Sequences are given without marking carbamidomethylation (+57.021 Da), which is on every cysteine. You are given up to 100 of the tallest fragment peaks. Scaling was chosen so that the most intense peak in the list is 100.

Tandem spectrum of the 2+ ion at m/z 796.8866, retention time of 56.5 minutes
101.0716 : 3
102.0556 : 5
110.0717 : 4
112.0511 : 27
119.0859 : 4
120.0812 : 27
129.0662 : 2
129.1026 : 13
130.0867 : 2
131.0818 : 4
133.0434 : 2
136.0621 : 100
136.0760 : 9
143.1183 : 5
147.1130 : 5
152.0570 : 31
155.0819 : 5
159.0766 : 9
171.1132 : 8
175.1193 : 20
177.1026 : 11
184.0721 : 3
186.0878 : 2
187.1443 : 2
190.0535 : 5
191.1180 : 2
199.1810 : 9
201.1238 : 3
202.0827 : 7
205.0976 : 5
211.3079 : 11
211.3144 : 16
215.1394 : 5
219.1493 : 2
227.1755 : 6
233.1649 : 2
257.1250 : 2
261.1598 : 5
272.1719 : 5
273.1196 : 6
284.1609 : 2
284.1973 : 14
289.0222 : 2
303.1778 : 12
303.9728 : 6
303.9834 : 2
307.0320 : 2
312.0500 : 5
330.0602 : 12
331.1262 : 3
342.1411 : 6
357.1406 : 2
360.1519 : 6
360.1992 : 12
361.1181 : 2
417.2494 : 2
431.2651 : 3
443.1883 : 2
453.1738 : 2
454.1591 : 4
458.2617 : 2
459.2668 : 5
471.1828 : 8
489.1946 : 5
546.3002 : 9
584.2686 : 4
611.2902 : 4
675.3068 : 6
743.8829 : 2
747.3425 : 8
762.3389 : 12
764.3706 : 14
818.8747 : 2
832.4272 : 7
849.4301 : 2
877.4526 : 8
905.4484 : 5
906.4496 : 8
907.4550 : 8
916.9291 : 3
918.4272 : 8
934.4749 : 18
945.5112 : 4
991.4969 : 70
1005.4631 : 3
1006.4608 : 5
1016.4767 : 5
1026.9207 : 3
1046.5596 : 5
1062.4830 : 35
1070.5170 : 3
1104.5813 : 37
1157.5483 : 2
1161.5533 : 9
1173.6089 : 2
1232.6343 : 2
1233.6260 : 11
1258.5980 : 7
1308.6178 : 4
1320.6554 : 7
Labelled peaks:
y1 +R 175.1193
y2 +Q 303.1778
y3 +G 360.1992
y4 +V 459.2668
y5 +S 546.3002
y6 +W(diox) 764.3706
y7 +I 877.4526
y8 +G 934.4749
y9 +G 991.4969
y10 +L 1104.5813
y11 +E 1233.6260
y12 +S 1320.6554
b2 +SA 159.0766
b3 +N 273.1196
b4 +S 360.1519
b5 +E 489.1946
y6-17 747.3425
b4-18 342.1411
b5-18 471.1828
b6-18 584.2686
a2 131.0818
internal NSE 331.1262
immonium Q 101.0716
immonium E 102.0556
Proposed sequence: SANSELGGIW(diox)SVGQR (strong)
Modifications: dioxidation on W10; Formula: C66H105N21O25; Calculated mass: 1591.7590 Da; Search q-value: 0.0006; Observed mass: 1591.759 Da

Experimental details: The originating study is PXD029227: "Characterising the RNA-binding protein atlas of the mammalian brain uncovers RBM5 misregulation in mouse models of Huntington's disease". The sample was obtained from Mus musculus. Conditions of this sample: material: brain hemisphere dissociated cells; genotype: wild type (R6/2 littermate); treatment: UV cross-linked (254 nm); extract: oligo(dT) pull-down of RNA-bound peptides; method: Q Exactive HF, C18 nanoLC, DDA. The proteins were cleaved with trypsin. Fragmentation was done with HCD.